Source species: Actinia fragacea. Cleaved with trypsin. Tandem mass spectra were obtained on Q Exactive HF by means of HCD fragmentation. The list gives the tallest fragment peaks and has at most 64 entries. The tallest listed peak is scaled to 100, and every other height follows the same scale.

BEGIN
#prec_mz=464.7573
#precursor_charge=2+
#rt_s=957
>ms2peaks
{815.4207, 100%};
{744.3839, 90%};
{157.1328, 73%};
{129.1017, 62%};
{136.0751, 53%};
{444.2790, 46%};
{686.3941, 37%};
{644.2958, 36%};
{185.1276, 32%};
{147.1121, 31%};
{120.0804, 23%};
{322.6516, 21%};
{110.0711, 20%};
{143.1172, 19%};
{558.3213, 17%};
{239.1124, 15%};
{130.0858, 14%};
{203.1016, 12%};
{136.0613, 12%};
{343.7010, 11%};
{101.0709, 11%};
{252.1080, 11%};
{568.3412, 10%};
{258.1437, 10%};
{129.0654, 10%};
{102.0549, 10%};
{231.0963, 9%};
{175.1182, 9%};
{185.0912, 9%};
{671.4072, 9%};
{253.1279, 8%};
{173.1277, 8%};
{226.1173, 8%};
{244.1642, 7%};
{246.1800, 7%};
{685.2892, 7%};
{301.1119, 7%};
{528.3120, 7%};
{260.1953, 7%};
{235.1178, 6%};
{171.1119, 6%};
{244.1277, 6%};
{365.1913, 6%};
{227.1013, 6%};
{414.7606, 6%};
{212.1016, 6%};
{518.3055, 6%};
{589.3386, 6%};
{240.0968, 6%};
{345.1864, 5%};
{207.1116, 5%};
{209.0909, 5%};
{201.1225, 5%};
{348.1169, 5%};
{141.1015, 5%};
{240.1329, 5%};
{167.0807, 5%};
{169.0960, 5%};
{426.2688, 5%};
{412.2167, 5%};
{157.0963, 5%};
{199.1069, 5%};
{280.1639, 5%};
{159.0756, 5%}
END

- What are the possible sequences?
  IAGENPSLK (firm, 99%)

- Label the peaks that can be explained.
  815.4207 y8; 744.3839 y7; 157.1328 a2; 129.1017 y1-H2O; 444.2790 y4; 185.1276 b2; 147.1121 y1; 558.3213 y5; 130.0858 y1-NH3; 101.0709 int. AG-CO; 129.0654 int. AG; 102.0549 E immonium; 185.0912 int. PS; 173.1277 int. SL-CO; 301.1119 int. GEN; 260.1953 y2; 212.1016 int. NP; 201.1225 int. SL; 167.0807 int. PS-H2O; 426.2688 y4-H2O; 412.2167 int. NPSL; 157.0963 int. PS-CO

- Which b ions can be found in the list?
  b2.